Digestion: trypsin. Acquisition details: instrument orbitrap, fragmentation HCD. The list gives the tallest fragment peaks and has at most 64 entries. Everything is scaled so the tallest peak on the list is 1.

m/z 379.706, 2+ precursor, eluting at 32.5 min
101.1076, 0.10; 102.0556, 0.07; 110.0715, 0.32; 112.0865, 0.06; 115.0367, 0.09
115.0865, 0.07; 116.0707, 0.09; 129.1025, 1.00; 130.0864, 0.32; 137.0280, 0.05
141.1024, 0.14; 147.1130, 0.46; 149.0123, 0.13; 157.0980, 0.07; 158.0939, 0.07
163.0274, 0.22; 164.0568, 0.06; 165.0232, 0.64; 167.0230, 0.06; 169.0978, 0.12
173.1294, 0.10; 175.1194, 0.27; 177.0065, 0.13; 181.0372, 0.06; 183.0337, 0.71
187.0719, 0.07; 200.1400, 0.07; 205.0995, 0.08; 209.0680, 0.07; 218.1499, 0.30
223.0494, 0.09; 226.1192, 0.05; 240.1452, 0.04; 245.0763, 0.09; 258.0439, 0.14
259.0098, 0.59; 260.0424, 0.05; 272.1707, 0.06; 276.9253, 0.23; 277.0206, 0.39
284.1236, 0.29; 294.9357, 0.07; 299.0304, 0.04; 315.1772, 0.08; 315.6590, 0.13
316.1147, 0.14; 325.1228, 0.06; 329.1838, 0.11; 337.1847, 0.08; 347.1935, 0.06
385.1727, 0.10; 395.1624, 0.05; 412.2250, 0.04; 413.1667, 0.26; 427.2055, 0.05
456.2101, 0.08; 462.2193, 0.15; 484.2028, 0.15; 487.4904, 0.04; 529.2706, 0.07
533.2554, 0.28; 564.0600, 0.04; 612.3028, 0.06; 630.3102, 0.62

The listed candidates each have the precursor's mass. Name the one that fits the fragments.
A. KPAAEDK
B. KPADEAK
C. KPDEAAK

KPADEAK (B). Counting the matched b and y ions gives 6 for A, 8 for B and 6 for C.

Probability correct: 0.99
Interpreted peaks: 101.1076 a1, 102.0556 immonium E, 129.1025 y1-H2O, 130.0864 y1-NH3, 147.1130 y1, 200.1400 y2-H2O, 218.1499 y2, 284.1236 int PAD, 315.6590 y6²⁺, 316.1147 int ADE, 329.1838 y3-H2O, 347.1935 y3, 413.1667 int PADE, 462.2193 y4, 484.2028 int PADEA, 533.2554 y5, 612.3028 b6, 630.3102 y6